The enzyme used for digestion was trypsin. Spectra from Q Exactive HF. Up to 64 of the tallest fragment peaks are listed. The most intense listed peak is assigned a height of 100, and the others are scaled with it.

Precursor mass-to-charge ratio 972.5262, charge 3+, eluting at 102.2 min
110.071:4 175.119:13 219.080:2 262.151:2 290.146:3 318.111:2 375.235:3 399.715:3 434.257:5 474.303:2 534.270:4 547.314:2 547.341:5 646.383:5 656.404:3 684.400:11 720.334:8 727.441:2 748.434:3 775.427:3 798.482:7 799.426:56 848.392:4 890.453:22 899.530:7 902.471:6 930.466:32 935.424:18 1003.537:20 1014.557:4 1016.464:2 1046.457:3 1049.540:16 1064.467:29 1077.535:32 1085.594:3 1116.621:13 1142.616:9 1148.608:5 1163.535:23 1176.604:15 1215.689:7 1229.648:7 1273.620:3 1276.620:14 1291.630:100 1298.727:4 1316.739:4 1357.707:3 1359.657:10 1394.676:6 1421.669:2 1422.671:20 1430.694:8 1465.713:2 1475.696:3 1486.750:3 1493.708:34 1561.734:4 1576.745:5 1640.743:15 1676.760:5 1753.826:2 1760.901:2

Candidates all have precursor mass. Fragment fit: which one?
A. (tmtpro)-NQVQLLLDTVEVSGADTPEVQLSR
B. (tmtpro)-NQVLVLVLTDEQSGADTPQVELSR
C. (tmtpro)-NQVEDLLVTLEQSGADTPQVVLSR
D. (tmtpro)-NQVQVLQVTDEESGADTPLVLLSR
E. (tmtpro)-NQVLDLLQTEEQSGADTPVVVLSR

Choice C ((tmtpro)-NQVEDLLVTLEQSGADTPQVVLSR).

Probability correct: 0.99
Peak labels: 175.119 [y1], 262.151 [y2], 375.235 [y3], 474.303 [y4], 798.482 [y7], 899.530 [y8], 1014.557 [y9], 1085.594 [y10], 1142.616 [y11], 1229.648 [y12], 1357.707 [y13], 1486.750 [y14], 547.314 [b2], 646.383 [b3], 775.427 [b4], 890.453 [b5], 1003.537 [b6], 1116.621 [b7], 1215.689 [b8], 1316.739 [b9], 684.400 [y6-NH3], 1298.727 [b9-H2O]
Looks chimeric with: (tmtpro)-ELHDMFVDMAM(ox)LVESQGEMIDR, 3+, precursor 972.79. Ions: 290.146 [y2], 534.270 [y4], 547.341 [b2], 720.334 [y6], 799.426 [b4], 848.392 [y7], 930.466 [b5], 935.424 [y8], 1064.467 [y9], 1077.535 [b6], 1163.535 [y10], 1176.604 [b7], 1276.620 [y11], 1291.630 [b8], 1422.671 [b9], 1493.708 [b10], 1640.743 [b11], 1753.826 [b12]